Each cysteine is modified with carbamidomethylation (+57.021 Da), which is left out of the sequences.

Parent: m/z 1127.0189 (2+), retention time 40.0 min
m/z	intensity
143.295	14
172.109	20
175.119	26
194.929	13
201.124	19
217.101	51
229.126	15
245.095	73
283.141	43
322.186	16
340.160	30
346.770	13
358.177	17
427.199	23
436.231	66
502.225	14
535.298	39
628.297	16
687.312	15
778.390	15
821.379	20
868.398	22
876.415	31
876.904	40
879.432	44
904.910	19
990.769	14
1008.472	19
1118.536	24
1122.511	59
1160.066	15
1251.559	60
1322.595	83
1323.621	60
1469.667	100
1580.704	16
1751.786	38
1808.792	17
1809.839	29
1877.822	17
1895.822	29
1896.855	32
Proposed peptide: (+26)-AM(ox)LSGPGQFAENETNEVNFR
Conf.: 0.80
Observed mass: 2252.023 Da
Interpreted peaks:
  175.119 y1
  201.124 int(LS)
  217.101 a2
  245.095 b2
  283.141 int(PGQ)
  322.186 y2
  340.160 int(GPGQ)
  358.177 b3
  427.199 b4-H2O
  436.231 y3
  502.225 b5
  535.298 y4
  778.390 y6
  876.415 y15^2
  879.432 y7
  904.910 y16^2
  1008.472 y8
  1122.511 y9
  1251.559 y10
  1322.595 y11
  1469.667 y12
  1580.704 y13-NH3
  1751.786 y15
  1808.792 y16
  1877.822 y17-H2O
  1895.822 y17

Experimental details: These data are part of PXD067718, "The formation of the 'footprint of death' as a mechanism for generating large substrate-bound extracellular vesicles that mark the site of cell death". The specimen is from Homo sapiens. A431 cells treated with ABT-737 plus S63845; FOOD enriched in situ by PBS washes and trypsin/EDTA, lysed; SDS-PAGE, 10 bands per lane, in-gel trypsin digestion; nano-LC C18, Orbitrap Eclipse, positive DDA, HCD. Conditions of this sample: strain: A431; treatment: BH3-mimetic cocktail (ABT-737 plus S63845); dose: 2.5 µM ABT-737, 0.5 µM S63845. The proteins were cleaved with trypsin. Acquired on Orbitrap Eclipse with HCD.